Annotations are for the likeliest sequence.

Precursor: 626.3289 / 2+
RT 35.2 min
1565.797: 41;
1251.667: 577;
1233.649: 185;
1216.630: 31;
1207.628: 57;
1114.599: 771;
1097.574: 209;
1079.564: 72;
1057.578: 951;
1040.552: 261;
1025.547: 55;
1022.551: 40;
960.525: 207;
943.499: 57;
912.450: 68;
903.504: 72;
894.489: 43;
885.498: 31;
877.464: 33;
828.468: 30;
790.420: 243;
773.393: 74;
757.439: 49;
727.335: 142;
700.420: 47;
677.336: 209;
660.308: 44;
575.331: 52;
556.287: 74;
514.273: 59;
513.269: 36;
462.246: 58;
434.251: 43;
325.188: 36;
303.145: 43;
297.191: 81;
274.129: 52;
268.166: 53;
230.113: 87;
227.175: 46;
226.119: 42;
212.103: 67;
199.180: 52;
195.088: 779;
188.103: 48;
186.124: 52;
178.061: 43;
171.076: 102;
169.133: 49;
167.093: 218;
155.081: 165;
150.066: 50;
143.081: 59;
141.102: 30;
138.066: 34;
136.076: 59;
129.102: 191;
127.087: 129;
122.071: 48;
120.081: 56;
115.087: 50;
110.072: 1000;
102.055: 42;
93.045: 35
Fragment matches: {"230.113": "y_2", "514.273": "y_4", "677.336": "y_5", "790.420": "y_6", "903.504": "y_7", "960.525": "y_8", "1057.578": "y_9", "1114.599": "y_10", "195.088": "b_2", "462.246": "b_5", "575.331": "b_6", "894.489": "b_8", "1022.551": "b_9", "212.103": "y_2-H2O", "660.308": "y_5-NH3", "773.393": "y_6-NH3", "943.499": "y_8-NH3", "1040.552": "y_9-NH3", "1097.574": "y_10-NH3", "274.129": "b_3-H2O", "877.464": "b_8-NH3", "167.093": "a_2", "434.251": "a_5", "1251.667": "p", "127.087": "internal GP-CO", "155.081": "internal GP", "199.180": "internal LI-CO", "226.119": "internal QP", "227.175": "internal LI", "268.166": "internal PGL", "325.188": "internal GPGL", "110.072": "imm. H", "136.076": "imm. Y"}
Proposed sequence: HGPGLIYRQPN
Chance of being right: 90%
Other contenders: n/a
Modified residues: none
Chemical formula: C56H86N18O15
Error: -7.0 ppm
Intensity explained: 78%
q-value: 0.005
Protein match: Alpha-2-HS-glycoprotein (AHSG, P02765)
Location: 21-31
Neutral mass: 1250.643 Da
Order not shown by the fragments: P10-N11

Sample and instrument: Derived from Homo sapiens. The study tests whether LC-MS/MS peptidomics of tooth enamel can estimate the sex of human remains by detecting X- and Y-chromosome amelogenin peptides. Teeth from 23 individuals of different archaeological age, preservation state and tooth generation (deciduous and permanent) were acid-etched and analysed. Two teeth were etched three times in succession; the others were etched once. Enamel etched with 1.5 M HCl (three 4-min or one 10-min incubation), dried, desalted on SDB-XC StageTips; nanoLC on 50 cm C18 column, Q Exactive Plus, data-dependent HCD MS/MS. Experimental condition: material: tooth enamel (archaeological remains). Peptides analyzed as is, no protease digest.